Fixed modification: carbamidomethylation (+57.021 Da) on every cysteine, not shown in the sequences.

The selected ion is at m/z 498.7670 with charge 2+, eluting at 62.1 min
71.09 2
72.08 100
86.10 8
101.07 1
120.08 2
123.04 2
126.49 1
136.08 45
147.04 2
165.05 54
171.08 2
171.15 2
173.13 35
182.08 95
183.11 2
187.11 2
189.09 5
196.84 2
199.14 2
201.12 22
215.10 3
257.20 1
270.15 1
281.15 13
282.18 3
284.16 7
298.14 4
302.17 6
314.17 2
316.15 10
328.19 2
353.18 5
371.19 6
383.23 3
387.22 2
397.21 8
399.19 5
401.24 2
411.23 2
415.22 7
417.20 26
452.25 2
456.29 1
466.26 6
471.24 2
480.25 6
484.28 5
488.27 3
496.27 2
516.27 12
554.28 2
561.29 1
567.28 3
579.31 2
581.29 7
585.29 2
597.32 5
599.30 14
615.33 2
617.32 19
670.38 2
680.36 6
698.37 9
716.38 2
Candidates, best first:
1. TVTSLDVVY	high, 99%
PTMs: none
Calculated monoisotopic mass: 995.5175 Da
Explained intensity: 74%
Neutral mass: 995.519 Da
Termini: one end was not made by the enzyme
Ion assignments:
71.09 2 none
72.08 100 Imm-V
86.10 8 Imm-L/I
101.07 1 none
120.08 2 none
123.04 2 none
126.49 1 none
136.08 45 Imm-Y
147.04 2 none
165.05 54 none
171.08 2 int. TS-18
171.15 2 int. VV-28
173.13 35 a2
182.08 95 y1
183.11 2 b2-18
187.11 2 int. DV-28
189.09 5 int. TS
196.84 2 none
199.14 2 int. VV
201.12 22 b2
215.10 3 int. DV
257.20 1 none
270.15 1 none
281.15 13 y2
282.18 3 none
284.16 7 b3-18
298.14 4 int. SLD-18
302.17 6 b3
314.17 2 int. DVV
316.15 10 int. SLD
328.19 2 int. LDV
353.18 5 none
371.19 6 b4-18
383.23 3 none
387.22 2 none
397.21 8 none
399.19 5 none
401.24 2 int. VTSL
411.23 2 none
415.22 7 int. SLDV
417.20 26 int. TSLD
452.25 2 none
456.29 1 none
466.26 6 none
471.24 2 none
480.25 6 none
484.28 5 b5-18
488.27 3 none
496.27 2 none
516.27 12 none
554.28 2 none
561.29 1 none
567.28 3 none
579.31 2 none
581.29 7 none
585.29 2 none
597.32 5 none
599.30 14 b6-18
615.33 2 none
617.32 19 b6
670.38 2 none
680.36 6 none
698.37 9 b7-18
716.38 2 b7

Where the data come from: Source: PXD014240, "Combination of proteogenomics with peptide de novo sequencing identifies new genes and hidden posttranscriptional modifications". Sample origin: Sordaria macrospora. Conditions of this sample: strain: R19027 (wild type); genotype: wild type; genome: PRJNA391581; material: mycelium; time: 7 days; medium: BMM liquid medium; method: trypsin digestion, pH 8. Protease: trypsin.